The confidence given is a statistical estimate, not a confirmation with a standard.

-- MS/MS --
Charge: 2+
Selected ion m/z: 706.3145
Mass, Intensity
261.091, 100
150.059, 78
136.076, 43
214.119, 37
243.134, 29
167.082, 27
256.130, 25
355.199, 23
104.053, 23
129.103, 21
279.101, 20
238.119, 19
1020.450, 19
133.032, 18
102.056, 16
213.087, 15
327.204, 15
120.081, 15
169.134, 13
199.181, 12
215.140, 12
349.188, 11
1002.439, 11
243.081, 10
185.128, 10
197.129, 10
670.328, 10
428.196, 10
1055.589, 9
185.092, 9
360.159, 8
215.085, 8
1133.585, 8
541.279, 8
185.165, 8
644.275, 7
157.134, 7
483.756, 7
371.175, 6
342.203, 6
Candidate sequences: {"GGVYSEGPMAALEM": 0.85}
Modifications: none
Formula: C60H94N14O21S2
Calculated monoisotopic mass: 1410.6159 Da
Error: -1.1 ppm
Bond coverage: 4 of 13
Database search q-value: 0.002
Source protein: FMN-dependent NADH:quinone oxidoreductase 1 (azoR1, O35022)
Residues: 145-158
Organism: Bacillus subtilis
Termini: one end was not made by the enzyme
Fragment assignments:
102.06: imm(E)
104.05: imm(M)
136.08: imm(Y)
150.06: y1
157.13: AL-28 internal
185.13: AL internal
214.12: b3
215.14: LE-28 internal
243.13: LE internal
261.09: y2-18
279.10: y2
371.18: PMAA internal
1002.44: b11-18
1020.45: b11

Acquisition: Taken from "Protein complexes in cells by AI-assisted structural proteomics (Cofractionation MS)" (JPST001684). The sample originates from Bacillus subtilis subsp. subtilis str. 168. The sample: strain: 168. Digestion: trypsin. Analysis was carried out on Q Exactive.